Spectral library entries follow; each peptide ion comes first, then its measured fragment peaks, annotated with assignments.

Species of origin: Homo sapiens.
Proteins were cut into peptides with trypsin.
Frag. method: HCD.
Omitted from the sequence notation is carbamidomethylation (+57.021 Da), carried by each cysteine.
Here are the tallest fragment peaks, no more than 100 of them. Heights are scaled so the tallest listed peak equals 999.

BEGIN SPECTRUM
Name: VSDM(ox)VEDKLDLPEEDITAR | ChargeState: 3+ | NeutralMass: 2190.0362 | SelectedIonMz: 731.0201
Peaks
101.071 | 52; 102.055 | 72 "imm(E)"; 110.072 | 42; 120.081 | 70; 129.103 | 82; 136.076 | 78; 137.104 | 36; 137.117 | 105; 147.113 | 65; 155.127 | 70
157.134 | 22; 159.113 | 80 "a2"; 171.113 | 39; 173.129 | 68; 175.119 | 39 "y1"; 183.150 | 72 "int(LP-CO)"; 185.128 | 40; 187.108 | 167 "b2"; 199.108 | 83 "int(PE-CO)"; 199.181 | 40
200.139 | 29; 201.124 | 105 "int(VE-CO)"; 203.085 | 45; 211.143 | 31 "int(LP)"; 215.103 | 64; 215.139 | 47 "int(IT)"; 226.119 | 60; 227.103 | 125 "int(PE)"; 228.134 | 41; 229.118 | 39 "int(VE)"
243.134 | 38; 254.196 | 35; 263.070 | 22 "int(DM(ox))"; 284.124 | 22 "b3-H2O"; 302.134 | 36 "b3"; 347.204 | 62 "y3"; 350.101 | 41 "int(SDM(ox))"; 449.170 | 79 "b4"; 456.725 | 54 "y8-H2O 2+"; 460.288 | 61 "y4"
465.731 | 999 "y8 2+"; 471.173 | 35 "int(PEED)"; 520.241 | 31 "a5"; 522.274 | 94 "y9 2+"; 548.239 | 40 "b5"; 566.652 | 51; 566.984 | 71; 574.761 | 184 "b10 2+"; 575.315 | 125 "y5"; 617.303 | 38
631.301 | 41 "b11 2+"; 645.298 | 75; 651.392 | 22; 653.964 | 22; 654.302 | 36; 659.638 | 22; 659.972 | 191; 683.684 | 36; 689.703 | 41; 698.316 | 55
700.884 | 37; 704.356 | 169 "y6"; 708.352 | 42; 710.020 | 58; 710.345 | 53; 711.369 | 47; 714.365 | 47; 715.697 | 64; 716.327 | 44; 716.660 | 109
724.355 | 92; 725.679 | 53; 744.402 | 37; 792.307 | 39 "b7"; 822.409 | 92 "y14 2+"; 833.400 | 209 "y7"; 848.966 | 38; 849.472 | 198; 860.435 | 23; 871.944 | 50 "y15 2+"
872.442 | 59 "y15 2+ 13C"; 877.476 | 59; 890.415 | 23; 930.453 | 776 "y8"; 934.946 | 39; 945.462 | 53 "y16 2+"; 967.445 | 51; 970.408 | 22; 973.516 | 61; 980.972 | 50
989.456 | 87; 1002.973 | 86 "y17 2+"; 1014.491 | 49 "y18-CH4SO 2+"; 1043.533 | 50 "y9"; 1046.490 | 152 "y18 2+"; 1075.498 | 38; 1148.514 | 228 "b10"; 1158.561 | 48 "y10"; 1162.531 | 44; 1261.602 | 197 "b11"
END SPECTRUM
Chance of being right: 0.99

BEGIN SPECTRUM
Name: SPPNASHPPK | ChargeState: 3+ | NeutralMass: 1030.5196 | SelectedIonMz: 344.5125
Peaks
110.072 | 121 "imm(H)"; 115.086 | 13; 126.055 | 13; 129.102 | 405 "y1-H2O"; 130.086 | 256 "y1-NH3"; 139.086 | 50; 147.113 | 304 "y1"; 157.097 | 701 "a2"; 162.102 | 45; 167.081 | 74 "b2-H2O"
169.133 | 168; 171.113 | 50 "y3 2+"; 184.108 | 43 "int(PN-CO)"; 185.092 | 170 "b2"; 190.098 | 26; 195.113 | 38 "int(PP)"; 197.129 | 74; 212.103 | 168 "int(PN)"; 213.123 | 56; 215.133 | 11
216.133 | 10; 225.097 | 10 "int(SH)"; 226.155 | 80 "y2-H2O"; 230.150 | 32; 235.119 | 38 "int(HP)"; 239.647 | 29; 241.126 | 13; 244.093 | 30; 244.165 | 346 "y2"; 248.160 | 198
258.168 | 27; 269.161 | 14; 280.044 | 23; 283.138 | 88 "int(PNA)"; 288.648 | 64; 296.136 | 16 "int(ASH)"; 302.646 | 35; 302.984 | 42; 315.503 | 171 "y9 3+"; 323.207 | 143 "y3-H2O"
325.186 | 25; 326.048 | 44; 336.214 | 42; 341.218 | 999 "y3"; 352.162 | 34; 360.178 | 13; 363.186 | 15; 370.171 | 53 "int(PNAS)"; 375.698 | 35 "y7 2+"; 376.184 | 38
382.183 | 11; 392.168 | 30; 402.247 | 46; 408.703 | 12; 410.178 | 71 "int(NASH)"; 412.230 | 25; 415.220 | 32 "y8-H2O 2+"; 415.711 | 67 "y8-NH3 2+"; 424.224 | 485 "y8 2+"; 430.187 | 11
430.241 | 218; 438.172 | 12; 440.214 | 82; 449.212 | 11 "b5-H2O"; 455.222 | 11; 460.269 | 28 "y4-H2O"; 461.224 | 31; 462.210 | 34; 467.225 | 42 "b5"; 471.208 | 13
472.754 | 54 "y9 2+"; 473.238 | 61; 474.220 | 54; 478.274 | 36 "y4"; 479.234 | 89; 489.218 | 82; 490.208 | 28; 491.247 | 70; 497.318 | 13; 507.231 | 220 "int(PNASH)"
513.317 | 11; 515.330 | 504; 543.325 | 356; 560.353 | 16; 561.338 | 63; 565.310 | 44 "y5"; 576.290 | 28; 586.272 | 26; 587.261 | 13; 589.256 | 11
590.315 | 110; 604.284 | 87 "int(PPNASH)"; 618.337 | 12 "y6-H2O"; 636.347 | 188 "y6"; 644.373 | 44; 732.381 | 27 "y7-H2O"; 733.361 | 67 "y7-NH3"; 750.388 | 338 "y7"; 761.356 | 62; 847.437 | 15 "y8"
END SPECTRUM
Chance of being right: 0.99